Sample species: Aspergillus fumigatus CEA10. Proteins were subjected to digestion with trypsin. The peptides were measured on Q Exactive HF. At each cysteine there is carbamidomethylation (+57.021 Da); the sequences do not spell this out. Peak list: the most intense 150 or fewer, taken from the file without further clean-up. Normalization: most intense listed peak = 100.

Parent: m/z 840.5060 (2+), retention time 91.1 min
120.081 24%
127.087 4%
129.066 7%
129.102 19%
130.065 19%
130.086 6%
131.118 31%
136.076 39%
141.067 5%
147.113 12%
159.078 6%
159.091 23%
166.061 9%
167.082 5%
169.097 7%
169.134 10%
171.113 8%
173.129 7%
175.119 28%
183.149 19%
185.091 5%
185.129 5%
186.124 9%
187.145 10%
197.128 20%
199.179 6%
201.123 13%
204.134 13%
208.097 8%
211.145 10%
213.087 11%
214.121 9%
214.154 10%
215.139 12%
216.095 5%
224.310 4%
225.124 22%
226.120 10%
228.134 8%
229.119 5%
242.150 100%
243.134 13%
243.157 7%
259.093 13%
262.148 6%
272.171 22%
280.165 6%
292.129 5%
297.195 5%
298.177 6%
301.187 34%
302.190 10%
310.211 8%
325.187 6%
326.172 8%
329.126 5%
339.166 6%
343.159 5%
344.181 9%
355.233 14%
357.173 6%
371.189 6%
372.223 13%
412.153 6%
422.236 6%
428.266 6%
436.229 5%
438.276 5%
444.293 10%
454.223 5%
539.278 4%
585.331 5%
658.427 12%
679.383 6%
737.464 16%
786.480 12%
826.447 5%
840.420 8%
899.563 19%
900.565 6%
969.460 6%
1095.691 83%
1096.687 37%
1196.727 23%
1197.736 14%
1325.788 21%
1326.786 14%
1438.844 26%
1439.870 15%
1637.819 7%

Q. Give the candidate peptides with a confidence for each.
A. LQLETPVLQTLGLVR (0.99)

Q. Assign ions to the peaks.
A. 175.119 = y1 +R, 444.293 = y4 +GLV, 658.427 = y6 +TL, 786.480 = y7 +Q, 899.563 = y8 +L, 1095.691 = y10 +PV, 1196.727 = y11 +T, 1325.788 = y12 +E, 1438.844 = y13 +L, 242.150 = b2 +LQ, 355.233 = b3 +L, 585.331 = b5 +ET, 225.124 = b2-NH3, 214.154 = a2, 280.165 = TPV-H2O internal, 298.177 = TPV internal, 310.211 = PVL internal, 326.172 = LET-H2O internal, 344.181 = LET internal, 371.189 = QLE internal, 900.565 = y8 isotope, 1096.687 = y10 isotope, 1197.736 = y11 isotope, 1326.786 = y12 isotope

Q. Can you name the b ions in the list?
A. b2, b3 and b5.

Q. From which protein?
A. THO complex subunit 2 (KXV57_003695, A0A9P8NKN3), residues 289 to 303.

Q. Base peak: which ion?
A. Identity of m/z 242.150: b2 - the first 2 residues (LQ), charge 1+.